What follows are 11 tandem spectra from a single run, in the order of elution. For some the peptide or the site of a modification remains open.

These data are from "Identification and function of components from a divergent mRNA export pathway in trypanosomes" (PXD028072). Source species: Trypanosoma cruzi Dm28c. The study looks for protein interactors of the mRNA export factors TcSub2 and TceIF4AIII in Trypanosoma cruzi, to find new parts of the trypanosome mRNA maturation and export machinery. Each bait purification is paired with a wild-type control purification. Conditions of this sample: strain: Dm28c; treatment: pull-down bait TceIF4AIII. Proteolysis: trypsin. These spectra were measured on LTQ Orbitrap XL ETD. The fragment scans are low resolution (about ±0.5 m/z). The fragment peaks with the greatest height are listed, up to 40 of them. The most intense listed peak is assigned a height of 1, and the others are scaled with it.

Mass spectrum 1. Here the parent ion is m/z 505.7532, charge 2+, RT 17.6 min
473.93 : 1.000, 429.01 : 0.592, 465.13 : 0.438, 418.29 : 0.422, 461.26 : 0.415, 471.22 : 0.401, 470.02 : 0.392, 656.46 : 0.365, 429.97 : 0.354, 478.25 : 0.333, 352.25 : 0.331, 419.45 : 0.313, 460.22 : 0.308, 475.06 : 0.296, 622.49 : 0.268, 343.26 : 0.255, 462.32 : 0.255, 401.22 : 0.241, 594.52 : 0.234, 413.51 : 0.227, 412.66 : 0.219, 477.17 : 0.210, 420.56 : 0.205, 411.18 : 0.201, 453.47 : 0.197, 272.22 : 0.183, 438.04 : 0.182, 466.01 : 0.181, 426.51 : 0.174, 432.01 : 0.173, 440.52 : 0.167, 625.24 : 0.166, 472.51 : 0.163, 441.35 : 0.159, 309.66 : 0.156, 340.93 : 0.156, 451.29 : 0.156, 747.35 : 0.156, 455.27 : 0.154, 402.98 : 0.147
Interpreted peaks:
- y4, 418.29
- b4, 478.25
- y4-NH3, 401.22
- b4-H2O, 460.22
Peptide candidates:
1. KAM[+15.9949]MDLASK, probability 0.45
2. KAMM[+15.9949]DLASK, probability 0.40

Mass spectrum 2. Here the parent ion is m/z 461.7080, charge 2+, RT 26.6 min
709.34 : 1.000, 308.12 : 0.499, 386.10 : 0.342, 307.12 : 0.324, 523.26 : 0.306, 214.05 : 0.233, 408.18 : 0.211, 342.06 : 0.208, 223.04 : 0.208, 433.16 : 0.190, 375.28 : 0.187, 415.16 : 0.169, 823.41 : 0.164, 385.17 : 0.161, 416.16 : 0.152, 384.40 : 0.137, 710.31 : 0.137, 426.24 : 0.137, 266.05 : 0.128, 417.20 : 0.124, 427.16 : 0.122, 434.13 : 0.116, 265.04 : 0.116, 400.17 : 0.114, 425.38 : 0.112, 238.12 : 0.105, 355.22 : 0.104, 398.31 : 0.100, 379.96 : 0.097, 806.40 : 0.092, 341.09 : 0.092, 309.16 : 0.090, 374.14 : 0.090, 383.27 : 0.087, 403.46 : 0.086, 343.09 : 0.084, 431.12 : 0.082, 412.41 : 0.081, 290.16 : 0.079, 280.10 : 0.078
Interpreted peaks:
- y2, 307.12
- y3, 408.18
- y4, 523.26
- y5, 709.34
- y5^2, 355.22
- y6, 823.41
- y6^2, 412.41
- b2, 214.05
- b3, 400.17
- y2-NH3, 290.16
- b3-NH3, 383.27
- y5 M+1, 710.31
Peptide candidates:
1. VNWDTC[+57.0215]K, probability 0.99

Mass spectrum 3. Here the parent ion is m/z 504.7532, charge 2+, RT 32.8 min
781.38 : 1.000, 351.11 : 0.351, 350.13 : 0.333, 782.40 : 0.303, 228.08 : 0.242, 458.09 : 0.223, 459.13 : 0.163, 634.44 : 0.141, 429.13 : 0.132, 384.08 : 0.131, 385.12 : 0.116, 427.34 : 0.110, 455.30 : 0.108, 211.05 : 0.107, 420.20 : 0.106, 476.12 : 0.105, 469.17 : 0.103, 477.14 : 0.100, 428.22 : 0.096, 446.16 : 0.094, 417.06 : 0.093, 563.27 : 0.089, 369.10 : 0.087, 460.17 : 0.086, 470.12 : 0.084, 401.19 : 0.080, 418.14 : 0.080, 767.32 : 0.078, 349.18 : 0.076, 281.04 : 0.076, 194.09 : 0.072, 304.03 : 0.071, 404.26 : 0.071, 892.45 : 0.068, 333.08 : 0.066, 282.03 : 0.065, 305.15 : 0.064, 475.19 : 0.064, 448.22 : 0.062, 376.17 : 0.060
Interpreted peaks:
- y3, 333.08
- y4, 420.20
- y6, 634.44
- y7, 781.38
- y8^2, 455.30
- b2, 228.08
- y8-NH3, 892.45
- b2-NH3, 211.05
- y7 M+1, 782.40
Peptide candidates:
1. VQFDVSEGK, probability 0.99

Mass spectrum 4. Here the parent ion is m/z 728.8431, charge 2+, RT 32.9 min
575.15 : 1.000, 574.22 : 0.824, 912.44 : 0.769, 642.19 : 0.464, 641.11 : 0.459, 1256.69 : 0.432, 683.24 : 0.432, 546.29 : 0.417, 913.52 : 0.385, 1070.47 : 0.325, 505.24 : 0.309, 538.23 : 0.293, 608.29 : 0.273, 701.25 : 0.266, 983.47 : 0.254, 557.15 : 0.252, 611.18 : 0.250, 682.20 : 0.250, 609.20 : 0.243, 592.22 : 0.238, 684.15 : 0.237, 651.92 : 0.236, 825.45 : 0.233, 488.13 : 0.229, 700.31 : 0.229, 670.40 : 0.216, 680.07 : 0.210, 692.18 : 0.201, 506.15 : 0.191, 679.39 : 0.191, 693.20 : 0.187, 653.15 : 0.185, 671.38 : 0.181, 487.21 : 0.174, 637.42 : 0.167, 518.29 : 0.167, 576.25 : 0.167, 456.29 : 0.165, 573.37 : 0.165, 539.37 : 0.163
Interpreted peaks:
- y4, 538.23
- y5, 637.42
- y7, 825.45
- y8, 912.44
- y9, 983.47
- y10, 1070.47
- y12, 1256.69
- y13^2, 679.39
- b5-H2O, 456.29
- b8-H2O, 701.25
- y8 M+1, 913.52
Peptide candidates:
1. VTGESASSTVDFEK, probability 0.99

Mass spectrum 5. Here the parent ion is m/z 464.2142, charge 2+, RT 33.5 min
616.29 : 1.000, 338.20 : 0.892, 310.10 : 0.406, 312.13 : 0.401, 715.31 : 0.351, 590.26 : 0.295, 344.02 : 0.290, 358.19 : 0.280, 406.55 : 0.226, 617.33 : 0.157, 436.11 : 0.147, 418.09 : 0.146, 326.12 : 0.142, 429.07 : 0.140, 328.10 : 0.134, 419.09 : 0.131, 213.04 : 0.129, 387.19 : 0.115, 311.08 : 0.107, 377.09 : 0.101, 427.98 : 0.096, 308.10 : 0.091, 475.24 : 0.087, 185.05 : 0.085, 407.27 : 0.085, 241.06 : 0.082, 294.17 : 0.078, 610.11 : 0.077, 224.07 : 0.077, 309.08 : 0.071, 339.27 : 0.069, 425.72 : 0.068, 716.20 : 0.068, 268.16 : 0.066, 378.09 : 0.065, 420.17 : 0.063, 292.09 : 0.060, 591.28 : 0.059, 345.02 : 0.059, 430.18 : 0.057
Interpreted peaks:
- y2, 338.20
- y4, 616.29
- y5, 715.31
- y5^2, 358.19
- b2, 213.04
- b3, 312.13
- b4, 475.24
- b5, 590.26
- y3-NH3, 436.11
- b3-H2O, 294.17
- a2, 185.05
- b5 M+1, 591.28
- y4 M+1, 617.33
- y5 M+1, 716.20
Peptide candidates:
1. DPVYDYR, probability 0.99

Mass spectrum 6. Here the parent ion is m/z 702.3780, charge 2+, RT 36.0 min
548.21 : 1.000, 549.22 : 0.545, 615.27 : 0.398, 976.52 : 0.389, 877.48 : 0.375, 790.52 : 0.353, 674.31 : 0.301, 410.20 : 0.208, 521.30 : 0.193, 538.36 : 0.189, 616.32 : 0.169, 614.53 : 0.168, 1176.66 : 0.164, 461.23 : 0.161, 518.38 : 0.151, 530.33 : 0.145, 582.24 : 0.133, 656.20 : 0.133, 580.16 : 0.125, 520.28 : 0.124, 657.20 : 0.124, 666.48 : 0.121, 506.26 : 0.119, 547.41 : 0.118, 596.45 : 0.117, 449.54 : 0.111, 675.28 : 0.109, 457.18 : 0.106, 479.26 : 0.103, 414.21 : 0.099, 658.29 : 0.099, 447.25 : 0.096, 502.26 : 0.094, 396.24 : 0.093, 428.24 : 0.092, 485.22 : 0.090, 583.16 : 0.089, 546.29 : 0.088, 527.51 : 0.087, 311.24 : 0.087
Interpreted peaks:
- y8, 790.52
- y9, 877.48
- y10, 976.52
- y11^2, 538.36
- y12, 1176.66
- b4, 428.24
- b5, 527.51
- b6, 614.53
- b3-H2O, 311.24
- b4-H2O, 410.20
- b6-H2O, 596.45
Peptide candidates:
1. NITVVSPSGTSVSR, probability 0.90

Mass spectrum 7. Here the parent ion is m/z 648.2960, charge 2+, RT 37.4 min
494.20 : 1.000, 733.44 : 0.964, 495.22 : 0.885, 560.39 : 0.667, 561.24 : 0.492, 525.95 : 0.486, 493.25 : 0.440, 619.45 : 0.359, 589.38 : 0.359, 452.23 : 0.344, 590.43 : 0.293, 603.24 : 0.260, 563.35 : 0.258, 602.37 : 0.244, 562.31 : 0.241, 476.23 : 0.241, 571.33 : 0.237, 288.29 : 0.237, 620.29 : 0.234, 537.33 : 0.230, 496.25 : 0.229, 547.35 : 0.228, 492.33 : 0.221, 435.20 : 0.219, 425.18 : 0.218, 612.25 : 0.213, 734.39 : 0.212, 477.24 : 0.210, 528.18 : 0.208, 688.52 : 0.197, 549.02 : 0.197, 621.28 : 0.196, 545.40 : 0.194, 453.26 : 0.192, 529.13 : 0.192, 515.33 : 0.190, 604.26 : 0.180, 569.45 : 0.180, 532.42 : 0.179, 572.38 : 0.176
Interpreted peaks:
- y4, 537.33
- y6, 733.44
- b4, 435.20
- b5, 563.35
- b5-H2O, 545.40
- y6 M+1, 734.39
Peptide candidates:
1. GFETQPVC[+57.0215]MAR, probability 0.90

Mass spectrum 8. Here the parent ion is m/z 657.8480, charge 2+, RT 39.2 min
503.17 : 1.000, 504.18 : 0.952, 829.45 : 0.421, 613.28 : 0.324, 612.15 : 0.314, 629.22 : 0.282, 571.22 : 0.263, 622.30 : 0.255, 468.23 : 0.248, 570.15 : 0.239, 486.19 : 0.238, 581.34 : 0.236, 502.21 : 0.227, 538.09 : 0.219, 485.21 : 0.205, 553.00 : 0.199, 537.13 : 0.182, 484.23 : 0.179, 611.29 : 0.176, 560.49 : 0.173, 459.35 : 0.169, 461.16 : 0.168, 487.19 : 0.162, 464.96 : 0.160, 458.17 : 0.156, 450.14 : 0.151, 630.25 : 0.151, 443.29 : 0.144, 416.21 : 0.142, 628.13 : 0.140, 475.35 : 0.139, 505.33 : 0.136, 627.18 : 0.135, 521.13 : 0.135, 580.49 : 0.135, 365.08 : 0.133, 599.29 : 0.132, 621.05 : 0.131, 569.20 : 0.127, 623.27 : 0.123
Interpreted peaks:
- y5, 459.35
- y6, 560.49
- y9, 829.45
- y12^2, 553.00
- b5, 486.19
- b5-H2O, 468.23
- a5, 458.17
Peptide candidates:
1. [-17.0265]-QVTSSPTATGGVVK, probability 0.90

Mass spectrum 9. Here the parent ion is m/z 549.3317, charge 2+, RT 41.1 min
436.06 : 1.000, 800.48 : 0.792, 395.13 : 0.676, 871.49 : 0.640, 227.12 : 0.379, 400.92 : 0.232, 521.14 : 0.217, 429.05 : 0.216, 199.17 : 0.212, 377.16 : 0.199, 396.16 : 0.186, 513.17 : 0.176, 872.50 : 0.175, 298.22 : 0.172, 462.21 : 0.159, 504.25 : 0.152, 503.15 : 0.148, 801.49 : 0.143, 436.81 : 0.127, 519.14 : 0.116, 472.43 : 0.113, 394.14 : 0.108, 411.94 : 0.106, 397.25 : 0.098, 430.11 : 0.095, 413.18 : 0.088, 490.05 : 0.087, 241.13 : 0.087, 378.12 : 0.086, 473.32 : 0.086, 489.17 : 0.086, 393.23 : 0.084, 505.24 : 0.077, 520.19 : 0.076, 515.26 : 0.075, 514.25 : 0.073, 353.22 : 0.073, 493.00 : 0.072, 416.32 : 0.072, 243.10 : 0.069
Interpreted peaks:
- y7, 800.48
- y7^2, 400.92
- y8, 871.49
- y8^2, 436.06
- y9^2, 493.00
- b2, 227.12
- b3, 298.22
- b4, 395.13
- y2-NH3, 243.10
- b4-H2O, 377.16
- a2, 199.17
- b4 M+1, 396.16
- y7 M+1, 801.49
- y8 M+1, 872.50
Peptide candidates:
1. LLAPVNETLK, probability 0.99

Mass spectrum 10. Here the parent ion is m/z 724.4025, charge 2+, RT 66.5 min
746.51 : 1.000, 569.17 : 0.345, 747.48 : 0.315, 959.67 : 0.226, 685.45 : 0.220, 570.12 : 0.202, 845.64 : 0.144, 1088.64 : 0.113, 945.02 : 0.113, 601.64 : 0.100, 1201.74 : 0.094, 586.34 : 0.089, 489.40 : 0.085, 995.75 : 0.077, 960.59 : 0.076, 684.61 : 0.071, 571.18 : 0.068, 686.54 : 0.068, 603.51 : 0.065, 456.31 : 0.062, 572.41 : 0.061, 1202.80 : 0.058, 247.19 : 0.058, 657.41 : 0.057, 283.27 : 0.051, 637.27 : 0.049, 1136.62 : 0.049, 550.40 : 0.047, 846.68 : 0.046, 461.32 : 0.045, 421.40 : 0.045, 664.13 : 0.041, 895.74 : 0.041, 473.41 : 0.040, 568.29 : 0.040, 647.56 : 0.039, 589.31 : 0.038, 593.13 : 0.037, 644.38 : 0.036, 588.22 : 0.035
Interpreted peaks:
- y3, 421.40
- y4, 550.40
- y6, 746.51
- y7, 845.64
- y8, 959.67
- y9, 1088.64
- y10, 1201.74
- y10^2, 601.64
- b2, 247.19
- b4, 489.40
- b5, 603.51
- b5-NH3, 586.34
- b6-H2O, 684.61
- b6-NH3, 685.45
- a4, 461.32
- b6-NH3 M+1, 686.54
- y6 M+1, 747.48
- y7 M+1, 846.68
- y8 M+1, 960.59
- y10 M+1, 1202.80
Peptide candidates:
1. FVLENVPVEFVR, probability 0.99

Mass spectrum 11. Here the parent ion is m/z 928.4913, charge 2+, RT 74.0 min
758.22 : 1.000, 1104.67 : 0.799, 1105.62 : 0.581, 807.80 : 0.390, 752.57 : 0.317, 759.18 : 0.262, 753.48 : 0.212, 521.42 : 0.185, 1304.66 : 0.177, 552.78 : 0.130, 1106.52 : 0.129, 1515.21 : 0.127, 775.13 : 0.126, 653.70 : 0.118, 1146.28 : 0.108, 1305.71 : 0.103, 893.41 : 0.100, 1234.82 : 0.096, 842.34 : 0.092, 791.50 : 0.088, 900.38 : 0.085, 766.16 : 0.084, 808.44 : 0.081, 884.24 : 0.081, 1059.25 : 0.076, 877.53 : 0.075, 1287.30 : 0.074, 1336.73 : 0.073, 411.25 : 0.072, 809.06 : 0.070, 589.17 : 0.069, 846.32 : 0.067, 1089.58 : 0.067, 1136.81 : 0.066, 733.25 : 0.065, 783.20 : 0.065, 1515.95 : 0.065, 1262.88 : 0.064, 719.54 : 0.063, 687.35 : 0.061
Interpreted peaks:
- y3, 521.42
- y8, 1104.67
- y10, 1304.66
- y12, 1515.21
- y12^2, 758.22
- y13^2, 807.80
- b7, 752.57
- y6-NH3, 893.41
- a4, 411.25
- y8^2 or b5, 552.78
- y8 M+1, 1105.62
- y10 M+1, 1305.71
Peptide candidates:
1. IEVPLAEPPLYLWC[+57.0215]R, probability 0.90